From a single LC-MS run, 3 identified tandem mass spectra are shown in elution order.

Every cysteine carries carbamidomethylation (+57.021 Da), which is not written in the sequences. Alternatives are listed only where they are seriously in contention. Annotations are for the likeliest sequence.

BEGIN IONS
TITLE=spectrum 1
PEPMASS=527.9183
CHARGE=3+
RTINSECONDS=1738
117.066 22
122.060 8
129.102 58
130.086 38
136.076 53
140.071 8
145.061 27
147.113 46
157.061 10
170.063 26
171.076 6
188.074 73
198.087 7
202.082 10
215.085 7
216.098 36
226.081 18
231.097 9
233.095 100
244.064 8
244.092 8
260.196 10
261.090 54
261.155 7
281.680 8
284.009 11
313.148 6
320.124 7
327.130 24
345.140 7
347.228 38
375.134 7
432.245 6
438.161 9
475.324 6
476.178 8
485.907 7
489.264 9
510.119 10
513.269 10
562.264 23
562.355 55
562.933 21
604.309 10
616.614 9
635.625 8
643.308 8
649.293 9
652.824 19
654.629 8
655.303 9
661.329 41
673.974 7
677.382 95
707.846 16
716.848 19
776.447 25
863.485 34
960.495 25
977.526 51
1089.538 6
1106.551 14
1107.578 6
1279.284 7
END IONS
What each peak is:
| m/z | ion |
|---|---|
| 147.113 | y1 |
| 260.196 | y2 |
| 347.228 | y3 |
| 475.324 | y4 |
| 562.355 | y5 |
| 281.680 | y5++ |
| 677.382 | y6 |
| 776.447 | y7 |
| 863.485 | y8 |
| 432.245 | y8++ |
| 977.526 | y9 |
| 489.264 | y9++ |
| 604.309 | y11++ |
| 661.329 | y12++ |
| 261.090 | b2 |
| 375.134 | b3 |
| 476.178 | b4 |
| 129.102 | y1-H2O |
| 130.086 | y1-NH3 |
| 960.495 | y9-NH3 |
| 1089.538 | y10-NH3 |
| 652.824 | y12-NH3++ |
| 716.848 | y13-H2O++ |
| 233.095 | a2 |
| 198.087 | internal NT-H2O |
| 202.082 | internal NS |
| 216.098 | internal NT |
| 226.081 | internal EN-H2O |
| 231.097 | internal TE |
| 244.092 | internal EN |
| 327.130 | internal ENT-H2O |
| 345.140 | internal ENT |
Top hit: MENTENSVDSKSIK (very high, 99%)

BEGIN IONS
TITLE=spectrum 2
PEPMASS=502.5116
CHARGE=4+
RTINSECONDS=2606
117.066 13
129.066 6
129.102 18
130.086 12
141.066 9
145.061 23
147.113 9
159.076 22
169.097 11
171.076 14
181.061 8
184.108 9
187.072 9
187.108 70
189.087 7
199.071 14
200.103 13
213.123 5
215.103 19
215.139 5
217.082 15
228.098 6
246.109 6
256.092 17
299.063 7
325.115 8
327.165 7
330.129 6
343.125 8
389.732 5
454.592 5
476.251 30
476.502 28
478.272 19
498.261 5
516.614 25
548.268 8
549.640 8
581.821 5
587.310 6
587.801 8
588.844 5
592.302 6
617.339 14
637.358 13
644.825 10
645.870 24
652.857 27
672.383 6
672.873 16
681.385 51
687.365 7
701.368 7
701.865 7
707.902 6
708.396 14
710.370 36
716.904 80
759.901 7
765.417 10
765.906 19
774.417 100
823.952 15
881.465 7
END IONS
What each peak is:
| m/z | ion |
|---|---|
| 147.113 | y1 |
| 389.732 | y6++ |
| 588.844 | y9++ |
| 645.870 | y10++ |
| 681.385 | y11++ |
| 454.592 | y11+++ |
| 716.904 | y12++ |
| 478.272 | y12+++ |
| 774.417 | y13++ |
| 516.614 | y13+++ |
| 823.952 | y14++ |
| 549.640 | y14+++ |
| 881.465 | y15++ |
| 145.061 | b2 |
| 246.109 | b3 |
| 129.102 | y1-H2O |
| 130.086 | y1-NH3 |
| 637.358 | y10-NH3++ |
| 672.383 | y11-H2O++ |
| 672.873 | y11-NH3++ |
| 707.902 | y12-H2O++ |
| 708.396 | y12-NH3++ |
| 765.417 | y13-H2O++ |
| 765.906 | y13-NH3++ |
| 228.098 | b3-H2O |
| 343.125 | b4-H2O |
| 117.066 | a2 |
| 141.066 | internal GT-H2O |
| 159.076 | internal GT |
| 187.072 | internal DA |
| 187.108 | internal DV-CO |
| 189.087 | internal TD-CO |
| 199.071 | internal TD-H2O |
| 215.103 | internal DV |
| 217.082 | internal TD |
| 330.129 | internal DVD |
Top hit: SGTDVDAANLRETFRNLK (very high, 99%)

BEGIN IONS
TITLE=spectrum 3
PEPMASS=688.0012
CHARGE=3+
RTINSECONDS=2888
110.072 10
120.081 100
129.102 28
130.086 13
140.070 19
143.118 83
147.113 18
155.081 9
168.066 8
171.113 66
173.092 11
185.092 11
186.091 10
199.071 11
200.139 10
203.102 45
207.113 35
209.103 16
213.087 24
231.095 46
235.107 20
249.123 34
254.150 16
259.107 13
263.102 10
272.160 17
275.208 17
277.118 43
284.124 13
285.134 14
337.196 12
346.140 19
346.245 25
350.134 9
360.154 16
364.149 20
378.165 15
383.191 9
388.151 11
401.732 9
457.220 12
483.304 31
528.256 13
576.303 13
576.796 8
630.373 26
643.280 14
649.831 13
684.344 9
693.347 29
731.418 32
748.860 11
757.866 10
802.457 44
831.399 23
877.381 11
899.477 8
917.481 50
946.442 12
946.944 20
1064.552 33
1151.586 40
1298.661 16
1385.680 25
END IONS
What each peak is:
| m/z | ion |
|---|---|
| 147.113 | y1 |
| 275.208 | y2 |
| 346.245 | y3 |
| 483.304 | y4 |
| 630.373 | y5 |
| 731.418 | y6 |
| 802.457 | y7 |
| 401.732 | y7++ |
| 917.481 | y8 |
| 1064.552 | y9 |
| 1151.586 | y10 |
| 576.303 | y10++ |
| 1298.661 | y11 |
| 649.831 | y11++ |
| 1385.680 | y12 |
| 693.347 | y12++ |
| 757.866 | y13++ |
| 831.399 | y14++ |
| 946.442 | y16++ |
| 171.113 | b2 |
| 272.160 | b3 |
| 129.102 | y1-H2O |
| 130.086 | y1-NH3 |
| 899.477 | y8-H2O |
| 684.344 | y12-H2O++ |
| 748.860 | y13-H2O++ |
| 254.150 | b3-H2O |
| 383.191 | b4-H2O |
| 143.118 | a2 |
| 155.081 | internal AT-H2O |
| 173.092 | internal AT |
| 200.139 | internal AK |
| 203.102 | internal TE-CO |
| 207.113 | internal SF-CO |
| 209.103 | internal HA |
| 213.087 | internal TE-H2O |
| 231.095 | internal TE |
| 235.107 | internal SF |
| 249.123 | internal TF |
| 259.107 | internal EF-H2O |
| 263.102 | internal FD |
| 277.118 | internal EF |
| 285.134 | internal FH |
| 337.196 | internal HAK |
| 346.140 | internal FES-H2O |
| 350.134 | internal SFD |
| 360.154 | internal TEF-H2O |
| 364.149 | internal FES |
| 378.165 | internal TEF |
| 457.220 | internal ATFH |
| 110.072 | imm. H |
| 120.081 | imm. F |
| 946.944 | y16++ 13C |
Top hit: VATEFESFSFDATFHAKK (very high, 99%)

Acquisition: Organism(s): Homo sapiens. Peptides were produced with trypsin as the protease. Peptides were fragmented with HCD.